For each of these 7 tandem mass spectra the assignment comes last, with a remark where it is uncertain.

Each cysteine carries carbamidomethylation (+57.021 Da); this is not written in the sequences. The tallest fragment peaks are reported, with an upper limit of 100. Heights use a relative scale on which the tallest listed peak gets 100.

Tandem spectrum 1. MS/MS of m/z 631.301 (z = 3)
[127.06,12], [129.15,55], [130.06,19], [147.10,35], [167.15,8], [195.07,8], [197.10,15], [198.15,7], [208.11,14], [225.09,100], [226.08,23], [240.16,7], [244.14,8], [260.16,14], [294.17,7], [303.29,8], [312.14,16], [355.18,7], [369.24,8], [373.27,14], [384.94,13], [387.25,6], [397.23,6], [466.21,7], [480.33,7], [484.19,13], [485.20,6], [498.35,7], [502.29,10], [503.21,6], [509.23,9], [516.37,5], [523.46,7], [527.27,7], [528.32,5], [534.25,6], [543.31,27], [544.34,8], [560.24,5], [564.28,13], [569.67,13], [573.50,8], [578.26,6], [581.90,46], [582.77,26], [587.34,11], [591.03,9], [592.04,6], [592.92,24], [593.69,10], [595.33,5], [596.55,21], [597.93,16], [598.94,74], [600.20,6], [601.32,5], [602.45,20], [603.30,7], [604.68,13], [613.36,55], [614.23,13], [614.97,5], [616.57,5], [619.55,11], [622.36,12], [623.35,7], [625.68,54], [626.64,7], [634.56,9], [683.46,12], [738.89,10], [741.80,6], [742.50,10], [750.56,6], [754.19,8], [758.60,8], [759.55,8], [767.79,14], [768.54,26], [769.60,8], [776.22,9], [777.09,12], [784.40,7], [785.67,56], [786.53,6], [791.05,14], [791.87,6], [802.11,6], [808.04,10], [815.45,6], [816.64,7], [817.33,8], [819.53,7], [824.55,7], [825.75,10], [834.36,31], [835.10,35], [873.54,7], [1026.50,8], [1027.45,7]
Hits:
1) SHSSQSSQQS(ph)PKPSVIK [very likely]
2) SHSSQSS(ph)QQSPKPSVIK [long shot]
The peaks do not settle the modification site.
Formula: C75H127N24O31P | Intensity explained: 47% | Cleavages seen: 7 of 16
Identified fragments under the best match:
129.15,y1-H2O+
147.10,y1+
197.10,a2+
225.09,b2+
260.16,y2+
294.17,b3-H2O+
312.14,b3+
384.94,y7++
509.23,b5-H2O+
527.27,b5+
543.31,y5+
544.34,y5+ isotope
587.34,y10-H2O++
591.03,y11-H3PO4++
598.94,prec-H3PO4+++
602.45,b11-H2O++ or y16+++
625.68,prec-H2O+++
634.56,y12-H3PO4++
683.46,y12++
750.56,y7-H2O+
767.79,b14++ or b15-H3PO4++
768.54,y7+
769.60,y7+ isotope
785.67,y15-H3PO4++
791.05,y14++
808.04,b15-H2O++
817.33,b15++
824.55,b16-H3PO4++
834.36,y15++
873.54,b16++

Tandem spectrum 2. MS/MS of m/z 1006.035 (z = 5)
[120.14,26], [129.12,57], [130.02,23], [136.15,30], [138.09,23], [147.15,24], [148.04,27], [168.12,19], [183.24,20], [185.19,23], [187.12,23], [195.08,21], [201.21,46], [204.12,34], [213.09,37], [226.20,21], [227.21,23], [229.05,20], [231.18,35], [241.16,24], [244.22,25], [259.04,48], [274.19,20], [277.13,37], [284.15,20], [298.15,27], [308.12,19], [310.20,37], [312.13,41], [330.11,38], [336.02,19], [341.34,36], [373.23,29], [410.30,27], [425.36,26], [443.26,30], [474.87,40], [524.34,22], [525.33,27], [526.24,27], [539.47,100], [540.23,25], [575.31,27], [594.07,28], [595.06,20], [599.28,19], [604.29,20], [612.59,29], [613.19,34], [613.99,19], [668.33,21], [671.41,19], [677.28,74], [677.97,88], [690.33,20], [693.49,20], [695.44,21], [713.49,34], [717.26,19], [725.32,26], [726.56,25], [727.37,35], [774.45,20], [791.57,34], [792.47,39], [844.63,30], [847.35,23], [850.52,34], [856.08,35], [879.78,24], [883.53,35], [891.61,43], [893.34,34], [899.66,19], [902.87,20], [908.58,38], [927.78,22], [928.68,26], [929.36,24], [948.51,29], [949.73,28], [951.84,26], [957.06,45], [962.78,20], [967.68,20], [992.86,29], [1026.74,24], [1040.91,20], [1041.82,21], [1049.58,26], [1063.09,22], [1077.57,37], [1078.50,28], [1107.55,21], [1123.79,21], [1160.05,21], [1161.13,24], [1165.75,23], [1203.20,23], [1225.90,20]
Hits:
1) RPSPHDEEEFEVEEAAEAQAEPKDGS(ph)PEAPAS(ph)PEREEVALSEYK [very likely]
2) RPSPHDEEEFEVEEAAEAQAEPKDGS(ph)PEAPASPEREEVALS(ph)EYK [long shot]
The peaks do not settle the modification site.
Formula: C207H315N55O87P2 | Intensity explained: 28% | Cleavages seen: 11 of 43
Identified fragments under the best match:
120.14,F immonium
129.12,a1+ or y1-H2O+
136.15,Y immonium
147.15,y1+
226.20,a2+
310.20,y2+
341.34,b3+
410.30,b7++ or a4+
474.87,b8++
539.47,b9++
575.31,b5+
613.19,b10++
677.28,b11++ or y11++
690.33,b6+
850.52,y22+++ or y23-H3PO4+++
856.08,b14++
891.61,b15++
928.68,y16++
948.51,b8+
1049.58,y9-H2O+ or a9+
1077.57,b9+
1078.50,b9+ isotope

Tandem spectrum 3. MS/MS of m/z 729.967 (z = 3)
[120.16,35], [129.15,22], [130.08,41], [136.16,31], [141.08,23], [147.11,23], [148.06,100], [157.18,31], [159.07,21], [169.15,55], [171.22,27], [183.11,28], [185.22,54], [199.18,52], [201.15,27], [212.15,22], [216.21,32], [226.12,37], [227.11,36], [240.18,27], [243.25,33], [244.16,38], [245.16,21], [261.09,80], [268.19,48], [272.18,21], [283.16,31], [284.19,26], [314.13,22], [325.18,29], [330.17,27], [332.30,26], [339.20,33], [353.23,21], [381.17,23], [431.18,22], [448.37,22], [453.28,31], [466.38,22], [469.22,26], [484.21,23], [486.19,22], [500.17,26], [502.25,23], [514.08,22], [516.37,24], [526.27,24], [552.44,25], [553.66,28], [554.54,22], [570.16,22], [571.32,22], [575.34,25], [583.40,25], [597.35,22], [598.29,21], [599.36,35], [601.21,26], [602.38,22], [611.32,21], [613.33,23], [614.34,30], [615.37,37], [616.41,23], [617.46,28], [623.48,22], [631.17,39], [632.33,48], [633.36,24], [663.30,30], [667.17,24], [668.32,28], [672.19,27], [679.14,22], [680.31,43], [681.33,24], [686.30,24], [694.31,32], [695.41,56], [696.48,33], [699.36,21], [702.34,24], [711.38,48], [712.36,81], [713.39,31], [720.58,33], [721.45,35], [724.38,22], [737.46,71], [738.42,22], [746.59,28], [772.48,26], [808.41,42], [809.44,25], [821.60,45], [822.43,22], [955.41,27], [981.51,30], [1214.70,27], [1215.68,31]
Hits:
1) EAAGGNDSSGAT(ph)S(ph)PINPAVALE [toss-up]
2) EAAGGNDSS(ph)GATS(ph)PINPAVALE [long shot]
3) EAAGGNDS(ph)SGATS(ph)PINPAVALE [long shot]
4) EAAGGNDSS(ph)GAT(ph)SPINPAVALE [long shot]
The peaks do not settle the modification site.
Identified fragments under the best match:
148.06,y1+
183.11,b2-H2O+
201.15,b2+
244.16,a3+
261.09,y2+
272.18,b3+
314.13,y3-H2O+
332.30,y3+
431.18,y4+
484.21,y5-H2O+
500.17,b6+
502.25,y5+
599.36,y6+
615.37,b7+
702.34,b8+
746.59,b16-H3PO4++

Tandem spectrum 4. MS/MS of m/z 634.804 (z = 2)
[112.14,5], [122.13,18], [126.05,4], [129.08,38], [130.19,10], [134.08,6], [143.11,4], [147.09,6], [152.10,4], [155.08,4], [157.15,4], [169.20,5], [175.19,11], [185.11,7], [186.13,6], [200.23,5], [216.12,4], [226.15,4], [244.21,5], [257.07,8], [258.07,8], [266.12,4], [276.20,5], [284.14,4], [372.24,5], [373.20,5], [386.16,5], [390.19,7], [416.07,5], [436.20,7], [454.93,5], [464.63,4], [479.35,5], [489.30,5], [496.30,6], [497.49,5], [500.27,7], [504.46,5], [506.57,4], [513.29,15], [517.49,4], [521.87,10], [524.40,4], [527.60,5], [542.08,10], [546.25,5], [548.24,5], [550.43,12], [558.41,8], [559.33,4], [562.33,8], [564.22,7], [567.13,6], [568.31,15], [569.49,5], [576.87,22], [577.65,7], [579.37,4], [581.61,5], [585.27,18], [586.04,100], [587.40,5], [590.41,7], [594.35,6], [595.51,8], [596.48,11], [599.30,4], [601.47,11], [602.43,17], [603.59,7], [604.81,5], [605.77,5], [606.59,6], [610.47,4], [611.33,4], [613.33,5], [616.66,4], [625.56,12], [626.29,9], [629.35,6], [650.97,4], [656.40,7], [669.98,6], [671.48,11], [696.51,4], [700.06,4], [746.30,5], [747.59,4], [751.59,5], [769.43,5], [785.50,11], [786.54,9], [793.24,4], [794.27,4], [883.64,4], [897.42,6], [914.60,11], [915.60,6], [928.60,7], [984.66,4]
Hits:
1) AGQENIS(ph)VSKR [very likely]
Formula: C48H86N17O21P | Intensity explained: 36% | Cleavages seen: 8 of 10
Identified fragments:
129.08,b2+
157.15,y1-H2O+
175.19,y1+
257.07,b3+
372.24,y3-H2O+
386.16,b4+
390.19,y3+
489.30,y4+
500.27,b5+
521.87,y9-H3PO4++
550.43,y10-H3PO4++
558.41,y5-H3PO4+
586.04,prec-H3PO4++
613.33,b6+
625.56,prec-H2O++
656.40,y5+
671.48,y6-H3PO4+
769.43,y6+
785.50,y7-H3PO4+
914.60,y8-H3PO4+
915.60,y8-H3PO4+ isotope

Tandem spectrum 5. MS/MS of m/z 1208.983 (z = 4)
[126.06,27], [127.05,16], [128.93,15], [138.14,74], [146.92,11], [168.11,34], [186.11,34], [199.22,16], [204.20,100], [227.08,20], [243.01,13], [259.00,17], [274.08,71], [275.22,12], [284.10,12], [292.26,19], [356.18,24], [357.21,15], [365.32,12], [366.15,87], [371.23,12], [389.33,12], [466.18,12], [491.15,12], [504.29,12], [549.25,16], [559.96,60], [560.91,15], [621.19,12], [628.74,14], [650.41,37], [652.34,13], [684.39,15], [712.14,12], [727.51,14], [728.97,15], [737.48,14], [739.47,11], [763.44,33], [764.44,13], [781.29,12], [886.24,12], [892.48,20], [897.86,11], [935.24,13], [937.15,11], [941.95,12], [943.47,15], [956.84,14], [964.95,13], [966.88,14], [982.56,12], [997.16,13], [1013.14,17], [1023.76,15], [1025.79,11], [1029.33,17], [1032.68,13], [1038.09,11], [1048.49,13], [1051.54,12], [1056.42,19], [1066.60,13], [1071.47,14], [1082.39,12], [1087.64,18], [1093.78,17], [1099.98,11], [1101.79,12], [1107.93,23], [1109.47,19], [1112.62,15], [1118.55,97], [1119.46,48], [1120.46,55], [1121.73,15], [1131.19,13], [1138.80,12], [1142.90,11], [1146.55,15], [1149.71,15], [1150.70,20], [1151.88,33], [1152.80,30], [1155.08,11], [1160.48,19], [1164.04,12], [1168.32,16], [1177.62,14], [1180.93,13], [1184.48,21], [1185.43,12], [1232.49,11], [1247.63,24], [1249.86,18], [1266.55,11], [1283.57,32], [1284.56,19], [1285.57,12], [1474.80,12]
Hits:
1) GGGDEESGEHTQVPADS(ph)PDS(ph)QEEQKGESSASSPEEPEEITCLEK [long shot]
2) GGGDEESGEHTQVPADS(ph)PDSQEEQKGESSASS(ph)PEEPEEITCLEK [long shot]
3) GGGDEESGEHTQVPADS(ph)PDSQEEQKGESSAS(ph)SPEEPEEITCLEK [long shot]
4) GGGDEESGEHTQVPADS(ph)PDSQEEQKGESS(ph)ASSPEEPEEITCLEK [long shot]
The peaks do not settle the modification site.
Identified fragments under the best match:
371.23,y3-H2O+
389.33,y3+
549.25,y4+
559.96,y9++
650.41,y5+
737.48,y12++
763.44,y6+
764.44,y6+ isotope
892.48,y7+
1056.42,b11+
1118.55,y9+
1119.46,y9+ isotope
1151.88,y30+++ or y31-H3PO4+++
1168.32,y21++
1184.48,b12+
1247.63,y10+
1266.55,b13-NH3+
1283.57,b13+
1284.56,b13+ isotope

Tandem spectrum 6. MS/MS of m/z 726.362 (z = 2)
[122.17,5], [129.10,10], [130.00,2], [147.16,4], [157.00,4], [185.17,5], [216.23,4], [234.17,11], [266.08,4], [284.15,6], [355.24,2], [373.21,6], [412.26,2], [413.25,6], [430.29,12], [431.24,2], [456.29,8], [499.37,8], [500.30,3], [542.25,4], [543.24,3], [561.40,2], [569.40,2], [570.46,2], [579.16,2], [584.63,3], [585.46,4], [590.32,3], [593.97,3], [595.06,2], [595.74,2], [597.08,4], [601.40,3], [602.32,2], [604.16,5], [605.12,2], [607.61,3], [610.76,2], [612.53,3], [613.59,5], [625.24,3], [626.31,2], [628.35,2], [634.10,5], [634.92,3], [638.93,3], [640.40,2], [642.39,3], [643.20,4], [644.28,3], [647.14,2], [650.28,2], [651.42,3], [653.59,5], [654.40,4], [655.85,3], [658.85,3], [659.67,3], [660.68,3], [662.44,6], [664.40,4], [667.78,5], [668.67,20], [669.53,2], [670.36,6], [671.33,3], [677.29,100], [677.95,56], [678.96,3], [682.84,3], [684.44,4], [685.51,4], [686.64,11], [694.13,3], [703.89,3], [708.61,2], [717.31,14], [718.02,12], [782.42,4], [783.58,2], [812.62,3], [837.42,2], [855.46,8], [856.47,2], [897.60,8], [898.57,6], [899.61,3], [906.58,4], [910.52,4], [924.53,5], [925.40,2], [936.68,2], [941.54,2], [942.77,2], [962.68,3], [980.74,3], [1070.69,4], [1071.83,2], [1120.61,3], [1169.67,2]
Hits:
1) SPVEEKGKS(ph)PVSK [near certain]
Formula: C59H103N16O24P | Intensity explained: 44% | Cleavages seen: 8 of 12
Identified fragments:
129.10,y1-H2O+
147.16,y1+
185.17,b2+
234.17,y2+
266.08,b3-H2O+
284.15,b3+
412.26,y4-H2O+
430.29,y4+
431.24,y4+ isotope
499.37,y5-H3PO4+
500.30,y5-H3PO4+ isotope
542.25,b5+
642.39,a6+
670.36,b6+
671.33,b6+ isotope
677.29,prec-H3PO4++
684.44,y7-H3PO4+
717.31,prec-H2O++
782.42,y7+
783.58,y7+ isotope
837.42,b8-H2O+
855.46,b8+
856.47,b8+ isotope
910.52,y8+
924.53,b9-H3PO4+
925.40,b9-H3PO4+ isotope
941.54,y9-H3PO4+
1070.69,y10-H3PO4+
1071.83,y10-H3PO4+ isotope
1120.61,b11-H3PO4+
1169.67,y11-H3PO4+

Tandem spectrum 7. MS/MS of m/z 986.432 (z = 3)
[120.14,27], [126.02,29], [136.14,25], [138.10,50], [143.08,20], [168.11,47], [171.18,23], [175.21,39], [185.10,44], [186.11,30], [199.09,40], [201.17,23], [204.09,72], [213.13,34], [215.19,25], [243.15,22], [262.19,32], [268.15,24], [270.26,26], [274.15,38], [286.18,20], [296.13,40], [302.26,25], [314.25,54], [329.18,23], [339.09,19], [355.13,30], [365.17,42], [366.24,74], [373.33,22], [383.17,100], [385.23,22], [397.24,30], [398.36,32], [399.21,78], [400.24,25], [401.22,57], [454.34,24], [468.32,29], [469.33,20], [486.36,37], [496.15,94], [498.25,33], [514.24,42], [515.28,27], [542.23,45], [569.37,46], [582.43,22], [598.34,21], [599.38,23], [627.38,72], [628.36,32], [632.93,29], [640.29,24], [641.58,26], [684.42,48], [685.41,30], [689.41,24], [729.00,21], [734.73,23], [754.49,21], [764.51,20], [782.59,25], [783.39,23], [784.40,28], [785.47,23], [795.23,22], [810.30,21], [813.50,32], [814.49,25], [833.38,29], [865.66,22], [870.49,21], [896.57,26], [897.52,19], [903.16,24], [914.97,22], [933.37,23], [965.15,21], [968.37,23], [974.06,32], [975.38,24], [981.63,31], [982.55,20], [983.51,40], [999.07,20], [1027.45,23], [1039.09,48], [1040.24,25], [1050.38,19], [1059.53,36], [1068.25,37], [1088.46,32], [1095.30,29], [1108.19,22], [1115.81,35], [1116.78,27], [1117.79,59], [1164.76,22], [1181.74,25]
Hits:
1) DPTSLLGVLQAEADS(ph)TS(ph)EGLEDAVHSR [likely]
2) DPTSLLGVLQAEADST(ph)S(ph)EGLEDAVHSR [long shot]
3) DPTSLLGVLQAEADS(ph)T(ph)SEGLEDAVHSR [long shot]
The peaks do not settle the modification site.
Identified fragments under the best match:
175.21,y1+
185.10,a2+
213.13,b2+
262.19,y2+
286.18,a3+
296.13,b3-H2O+
314.25,b3+
383.17,b4-H2O+
399.21,y3+
400.24,y3+ isotope
401.22,b4+
498.25,y4+
514.24,b5+
569.37,y5+
599.38,a6+
627.38,b6+
628.36,b6+ isotope
684.42,y6+ or b7+
813.50,y7+
896.57,b9+
983.51,y9+

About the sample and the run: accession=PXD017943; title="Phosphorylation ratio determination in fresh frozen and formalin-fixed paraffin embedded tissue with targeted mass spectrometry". The sample analysed here came from Homo sapiens. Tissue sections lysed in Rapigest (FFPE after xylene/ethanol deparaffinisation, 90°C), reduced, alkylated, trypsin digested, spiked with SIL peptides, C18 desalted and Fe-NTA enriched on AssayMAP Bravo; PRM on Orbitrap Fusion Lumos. Measured on Orbitrap Fusion Lumos. Fragments were measured at unit resolution, so match them within 0.5 m/z.